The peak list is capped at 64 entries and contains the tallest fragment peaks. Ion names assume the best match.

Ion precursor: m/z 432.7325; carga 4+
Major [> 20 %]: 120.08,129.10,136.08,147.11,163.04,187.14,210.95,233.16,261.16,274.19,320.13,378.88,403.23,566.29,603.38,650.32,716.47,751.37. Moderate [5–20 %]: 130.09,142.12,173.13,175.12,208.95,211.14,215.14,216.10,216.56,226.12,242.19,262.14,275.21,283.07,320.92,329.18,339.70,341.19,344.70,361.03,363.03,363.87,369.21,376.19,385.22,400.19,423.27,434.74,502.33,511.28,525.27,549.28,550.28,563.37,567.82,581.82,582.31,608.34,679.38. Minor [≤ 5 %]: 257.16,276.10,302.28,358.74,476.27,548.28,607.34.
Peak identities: 175.12: y1 +R; 274.19: y2 +V; 403.23: y3 +E; 566.29: y4 +Y; 679.38: y5 +L; 400.19: b3 +RQD; 525.27: b8^2+; 581.82: b9^2+ +L; 257.16: y2-NH3; 385.22: y3-H2O; 548.28: y4-H2O; 434.74: b7-H2O^2+; 136.08: immonium Y
Potential peptides:
- RQDKTKEYLYEVR - 99%
Mods: none; Elemental formula: C76H122N22O24; Calculated monoisotopic mass: 1726.9002 Da; Error: +0.4 ppm; Share of listed intensity explained: 21%; Taxon: Ectocarpus siliculosus; Precursor neutral mass: 1726.901 Da

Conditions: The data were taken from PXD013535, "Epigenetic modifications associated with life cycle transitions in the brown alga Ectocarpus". Taxon: Ectocarpus siliculosus. Sample details: strain: Ec32; material: histones from isolated nuclei; extract: acid-extracted histones, SDS-PAGE gel band, protease digest. For digestion, trypsin was used. Tandem mass spectra were obtained on Q Exactive HF-X by means of HCD fragmentation.